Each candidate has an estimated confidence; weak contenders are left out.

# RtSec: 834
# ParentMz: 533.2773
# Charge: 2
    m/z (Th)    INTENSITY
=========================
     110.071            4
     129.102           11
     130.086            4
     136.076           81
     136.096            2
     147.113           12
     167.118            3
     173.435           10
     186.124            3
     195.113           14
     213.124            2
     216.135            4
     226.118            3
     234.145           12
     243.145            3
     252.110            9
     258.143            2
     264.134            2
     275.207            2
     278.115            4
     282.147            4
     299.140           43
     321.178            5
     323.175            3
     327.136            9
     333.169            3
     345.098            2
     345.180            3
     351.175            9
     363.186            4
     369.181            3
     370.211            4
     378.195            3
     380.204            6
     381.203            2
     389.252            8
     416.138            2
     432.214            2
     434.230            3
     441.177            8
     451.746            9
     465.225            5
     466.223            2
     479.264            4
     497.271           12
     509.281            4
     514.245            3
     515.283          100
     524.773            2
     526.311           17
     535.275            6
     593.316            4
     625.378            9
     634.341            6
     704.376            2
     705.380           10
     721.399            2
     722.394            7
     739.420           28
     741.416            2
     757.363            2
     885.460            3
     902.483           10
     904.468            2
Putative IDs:
* YYNVHNKK | near certain
Modified residues: none
Precursor error: -0.3 ppm
Matched intensity: 54%
Backbone bonds with an ion: 7 of 7
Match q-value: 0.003
Protein match: Major outer membrane protein (HMPREF0397_1003, D5RCR8)
Residues: 243-250
Species: Fusobacterium nucleatum
Order not shown by the fragments: none
Matched peaks: 136.076 is imm(Y), 299.140 is a2, 739.420 is y6, 526.311 is y4, 147.113 is y1, 129.102 is y1-18, 902.483 is y7, 327.136 is b2, 252.110 is internal HN, 451.746 is y7^2, 625.378 is y5, 351.175 is internal NVH, 441.177 is b3, 389.252 is y3, 722.394 is y6-17, 380.204 is internal HNK, 278.115 is internal YN, 130.086 is y1-17, 110.071 is imm(H), 370.211 is y6^2, 509.281 is y4-17, 885.460 is y7-17, 243.145 is internal NK, 275.207 is y2

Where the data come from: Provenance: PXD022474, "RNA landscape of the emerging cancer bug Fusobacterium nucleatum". Species: Fusobacterium nucleatum subsp. nucleatum ATCC 23726. Experimental condition: strain: ATCC 23726. The protease used was trypsin. The instrument in this experiment was Orbitrap Fusion; ions were fragmented by HCD.